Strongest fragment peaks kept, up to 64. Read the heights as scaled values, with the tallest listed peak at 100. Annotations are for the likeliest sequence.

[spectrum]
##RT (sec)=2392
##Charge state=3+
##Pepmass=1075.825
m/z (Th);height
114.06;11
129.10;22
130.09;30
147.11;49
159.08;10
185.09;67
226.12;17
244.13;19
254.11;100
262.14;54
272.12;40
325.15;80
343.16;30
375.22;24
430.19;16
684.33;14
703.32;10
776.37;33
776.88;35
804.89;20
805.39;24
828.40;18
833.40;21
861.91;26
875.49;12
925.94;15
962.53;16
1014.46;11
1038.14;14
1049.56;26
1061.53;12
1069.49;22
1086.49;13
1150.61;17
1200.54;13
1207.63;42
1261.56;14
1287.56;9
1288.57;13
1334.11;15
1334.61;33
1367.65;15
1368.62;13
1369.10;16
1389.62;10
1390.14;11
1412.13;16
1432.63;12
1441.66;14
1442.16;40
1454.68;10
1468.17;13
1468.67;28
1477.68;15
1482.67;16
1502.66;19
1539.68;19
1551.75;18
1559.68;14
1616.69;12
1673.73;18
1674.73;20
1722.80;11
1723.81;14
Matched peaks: 147.11 is y(1) +K, 262.14 is y(2) +D, 375.22 is y(3) +L, 875.49 is y(8), 962.53 is y(9) +S, 1049.56 is y(10) +S, 1150.61 is y(11) +T, 1207.63 is y(12) +G, 1367.65 is y(13) +C(cam), 684.33 is y(13)++, 1454.68 is y(14) +S, 1551.75 is y(15) +P, 776.37 is y(15)++, 804.89 is y(16)++ +G, 833.40 is y(17)++ +G, 1722.80 is y(18) +G, 861.91 is y(18)++, 925.94 is y(20)++ +GA, 1334.11 is y(31)++, 1441.66 is y(33)++ +SQ, 1288.57 is b(16), 1674.73 is b(22), 1482.67 is b(35)++, 129.10 is y(1)-H2O, 130.09 is y(1)-NH3, 244.13 is y(2)-H2O, 1389.62 is y(32)-NH3++, 1468.17 is y(34)-H2O++, 1468.67 is y(34)-NH3++, 1069.49 is b(13)-H2O, 159.08 is int. AS, 185.09 is int. PS, 776.88 is y(15)++ isotope, 805.39 is y(16)++ isotope, 1334.61 is y(31)++ isotope, 1442.16 is y(33)++ isotope, 1723.81 is y(18) isotope
Peptide candidates: {"(carb)-AASASQGGRSGGGGGSSGAGGGPSC(cam)GTSSSRSGLLDK": 0.60, "something else": 0.40}

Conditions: This one is from Mus musculus. Sample conditions: fraction: SAX fraction pH 11. Protease: trypsin. Fragmentation was carried out by HCD.